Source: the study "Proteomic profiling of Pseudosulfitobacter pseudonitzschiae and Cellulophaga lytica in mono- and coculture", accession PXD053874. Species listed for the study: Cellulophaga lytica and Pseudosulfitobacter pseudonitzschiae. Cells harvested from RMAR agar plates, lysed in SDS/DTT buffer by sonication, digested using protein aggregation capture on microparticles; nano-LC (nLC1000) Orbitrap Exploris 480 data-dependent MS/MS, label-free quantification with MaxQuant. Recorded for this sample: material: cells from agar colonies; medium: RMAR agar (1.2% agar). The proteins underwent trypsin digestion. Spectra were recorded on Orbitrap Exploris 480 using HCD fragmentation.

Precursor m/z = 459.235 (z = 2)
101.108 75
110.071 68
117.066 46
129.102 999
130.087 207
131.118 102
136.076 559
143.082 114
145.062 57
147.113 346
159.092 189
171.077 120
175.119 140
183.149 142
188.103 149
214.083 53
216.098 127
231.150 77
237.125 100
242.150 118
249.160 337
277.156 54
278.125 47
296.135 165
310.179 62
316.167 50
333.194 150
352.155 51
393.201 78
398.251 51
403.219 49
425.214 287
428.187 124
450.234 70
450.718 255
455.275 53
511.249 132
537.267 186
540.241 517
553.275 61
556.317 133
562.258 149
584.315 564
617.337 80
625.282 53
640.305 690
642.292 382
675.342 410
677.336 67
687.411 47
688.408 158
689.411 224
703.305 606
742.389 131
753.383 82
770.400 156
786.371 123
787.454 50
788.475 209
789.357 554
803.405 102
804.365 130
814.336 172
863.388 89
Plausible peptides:
  KFMSNYK, highly likely
PTMs: none | Monoisotopic mass: 916.4477 Da | Explained intensity: 32% | Bonds covered: 5 of 6 | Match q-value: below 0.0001 | Species: Cellulophaga lytica | Observed mass: 916.455 Da
Marked peaks: 129.102 y1-H2O | 136.076 Y immonium | 789.357 y6 | 642.292 y5 | 147.113 y1 | 450.718 precursor-NH3++ | 130.087 y1-NH3 | 296.135 b5-NH3++ | 511.249 y4 | 101.108 a1 | 450.234 precursor-H2O++ | 310.179 y2